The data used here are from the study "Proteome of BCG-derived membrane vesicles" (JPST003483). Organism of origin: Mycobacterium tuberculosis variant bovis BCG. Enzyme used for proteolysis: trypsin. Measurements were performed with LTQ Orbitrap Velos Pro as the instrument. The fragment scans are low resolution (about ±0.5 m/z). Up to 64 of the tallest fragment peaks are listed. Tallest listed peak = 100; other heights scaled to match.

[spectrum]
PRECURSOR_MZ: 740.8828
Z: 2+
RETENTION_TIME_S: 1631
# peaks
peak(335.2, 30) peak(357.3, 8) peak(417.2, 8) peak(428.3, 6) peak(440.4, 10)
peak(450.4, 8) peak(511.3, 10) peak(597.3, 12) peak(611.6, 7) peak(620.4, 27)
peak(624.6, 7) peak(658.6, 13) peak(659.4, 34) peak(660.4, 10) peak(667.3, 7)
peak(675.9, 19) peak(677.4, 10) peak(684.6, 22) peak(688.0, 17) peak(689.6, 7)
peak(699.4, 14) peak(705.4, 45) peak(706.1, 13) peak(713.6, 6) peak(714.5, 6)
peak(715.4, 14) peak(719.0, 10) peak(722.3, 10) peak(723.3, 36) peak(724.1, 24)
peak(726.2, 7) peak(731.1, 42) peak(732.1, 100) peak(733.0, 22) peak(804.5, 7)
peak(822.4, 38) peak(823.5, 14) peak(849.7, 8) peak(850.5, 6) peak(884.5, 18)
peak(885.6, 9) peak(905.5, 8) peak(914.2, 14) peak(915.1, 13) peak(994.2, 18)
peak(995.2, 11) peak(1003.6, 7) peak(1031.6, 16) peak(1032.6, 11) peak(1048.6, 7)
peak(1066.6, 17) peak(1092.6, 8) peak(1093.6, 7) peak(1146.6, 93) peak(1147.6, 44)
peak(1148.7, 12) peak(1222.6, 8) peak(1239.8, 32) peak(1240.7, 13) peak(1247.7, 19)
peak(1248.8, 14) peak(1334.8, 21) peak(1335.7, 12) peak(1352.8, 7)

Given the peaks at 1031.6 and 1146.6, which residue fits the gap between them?
Gap: 115.0 | Match: aspartate (D) | Residue mass: 115.0

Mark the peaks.
335.2 y3 | 450.4 y4 | 597.3 y5 | 822.4 y7 | 1092.6 y9 | 1239.8 y10 | 620.4 y10^2+ | 684.6 y11^2+ | 659.4 b5 | 884.5 b7 | 1031.6 b8 | 1146.6 b9 | 1247.7 b10 | 624.6 b10^2+ | 1334.8 b11 | 804.5 y7-18 | 1222.6 y10-17 | 1003.6 a8 | 732.1 prec-18^2+ | 660.4 b5 isotope | 823.5 y7 isotope | 885.6 b7 isotope | 1032.6 b8 isotope | 1147.6 b9 isotope | 1240.7 y10 isotope | 1248.8 b10 isotope | 1335.7 b11 isotope

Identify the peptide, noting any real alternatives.
LQFNRPQFDTSK
Confidence in the match: almost certain, 99%
Also possible: none in contention

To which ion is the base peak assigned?
m/z 732.1 is labelled prec-18^2+, which refers to the whole peptide after loss of water.